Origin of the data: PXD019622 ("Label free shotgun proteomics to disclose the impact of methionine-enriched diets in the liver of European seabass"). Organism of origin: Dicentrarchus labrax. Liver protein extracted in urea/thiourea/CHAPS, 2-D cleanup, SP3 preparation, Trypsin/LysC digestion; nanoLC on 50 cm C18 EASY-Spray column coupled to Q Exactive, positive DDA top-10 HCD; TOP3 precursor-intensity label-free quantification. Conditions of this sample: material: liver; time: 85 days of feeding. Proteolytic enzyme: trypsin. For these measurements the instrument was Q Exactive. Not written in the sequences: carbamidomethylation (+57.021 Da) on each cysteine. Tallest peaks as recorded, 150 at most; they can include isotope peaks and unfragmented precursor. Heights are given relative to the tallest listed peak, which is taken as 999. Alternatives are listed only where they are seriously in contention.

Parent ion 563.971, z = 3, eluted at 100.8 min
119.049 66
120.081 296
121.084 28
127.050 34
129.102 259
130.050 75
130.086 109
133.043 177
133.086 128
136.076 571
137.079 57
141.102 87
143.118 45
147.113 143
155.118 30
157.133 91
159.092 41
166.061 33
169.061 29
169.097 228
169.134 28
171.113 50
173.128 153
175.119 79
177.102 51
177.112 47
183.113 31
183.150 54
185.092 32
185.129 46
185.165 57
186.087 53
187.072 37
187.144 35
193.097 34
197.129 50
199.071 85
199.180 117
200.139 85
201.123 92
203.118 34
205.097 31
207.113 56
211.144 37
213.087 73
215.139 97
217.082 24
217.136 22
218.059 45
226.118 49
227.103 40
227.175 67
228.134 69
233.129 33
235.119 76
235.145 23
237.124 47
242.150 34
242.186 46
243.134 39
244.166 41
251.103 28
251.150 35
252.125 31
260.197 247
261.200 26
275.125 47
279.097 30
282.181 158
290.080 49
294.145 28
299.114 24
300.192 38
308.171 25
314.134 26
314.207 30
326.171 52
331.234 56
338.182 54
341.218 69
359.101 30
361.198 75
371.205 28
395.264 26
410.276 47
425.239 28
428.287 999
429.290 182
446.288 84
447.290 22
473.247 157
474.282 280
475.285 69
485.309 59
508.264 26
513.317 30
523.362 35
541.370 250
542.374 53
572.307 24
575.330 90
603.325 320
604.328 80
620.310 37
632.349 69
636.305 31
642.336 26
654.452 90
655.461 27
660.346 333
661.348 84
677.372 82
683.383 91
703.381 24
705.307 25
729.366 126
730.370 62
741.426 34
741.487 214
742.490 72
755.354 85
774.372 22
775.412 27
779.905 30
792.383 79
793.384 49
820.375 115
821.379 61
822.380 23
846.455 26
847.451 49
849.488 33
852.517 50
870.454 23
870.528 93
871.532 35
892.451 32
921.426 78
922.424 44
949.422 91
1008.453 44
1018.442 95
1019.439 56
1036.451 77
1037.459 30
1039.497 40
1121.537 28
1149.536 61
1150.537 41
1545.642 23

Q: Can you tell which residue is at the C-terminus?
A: The residue is lysine (K).

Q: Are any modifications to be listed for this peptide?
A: No, none.

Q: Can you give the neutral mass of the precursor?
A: 1688.891 Da, where the mass equals 3 times (m/z − 1.00728).

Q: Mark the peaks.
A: 120.081 [F immonium], 121.084 [F immonium isotope], 129.102 [y1-H2O+], 130.086 [y1-NH3+], 133.043 [C(cam) immonium], 141.102 [int. PA-CO], 143.118 [int. GL-CO], 147.113 [y1+], 157.133 [int. AL-CO], 169.061 [int. EG-H2O], 169.097 [int. PA], 171.113 [int. GL], 173.128 [int. SL-CO], 177.102 [int. FG-CO], 183.113 [int. SL-H2O], 183.150 [int. IP-CO], 185.129 [int. AL], 187.072 [int. EG], 199.071 [int. ES-H2O], 199.180 [int. LI-CO], 201.123 [int. SL], 205.097 [int. FG], 211.144 [int. IP], 215.139 [int. LE-CO], 217.082 [int. ES], 218.059 [int. GC], 227.175 [int. LI], 242.186 [y2-H2O+], 243.134 [int. LE], 260.197 [y2+], 261.200 [y2+ isotope], 282.181 [int. IPA], 290.080 [int. CE], 314.207 [y3-NH3+], 331.234 [y3+], 361.198 [b3+], 395.264 [int. LIPA], 410.276 [y4-H2O+], 428.287 [y4+], 429.290 [y4+ isotope], 446.288 [a4+], 447.290 [a4+ isotope], 474.282 [b4+], 475.285 [b4+ isotope], 541.370 [y5+], 542.374 [y5+ isotope], 575.330 [a5+], 603.325 [b5+], 604.328 [b5+ isotope], 632.349 [a6+], 642.336 [b6-H2O+], 654.452 [y6+], 655.461 [y6+ isotope], 660.346 [b6+], 661.348 [b6+ isotope], 741.487 [y7+], 742.490 [y7+ isotope], 792.383 [a7+], 793.384 [a7+ isotope], 820.375 [b7+], 821.379 [b7+ isotope], 822.380 [b7+ 2nd isotope], 852.517 [y8-H2O+], 870.528 [y8+], 871.532 [y8+ isotope], 921.426 [a8+], 922.424 [a8+ isotope], 949.422 [b8+], 1008.453 [a9+], 1018.442 [b9-H2O+], 1019.439 [b9-H2O+ isotope], 1036.451 [b9+], 1037.459 [b9+ isotope], 1121.537 [a10+], 1149.536 [b10+], 1150.537 [b10+ isotope]

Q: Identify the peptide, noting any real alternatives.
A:
- RFGLEGCESLIPALK 99%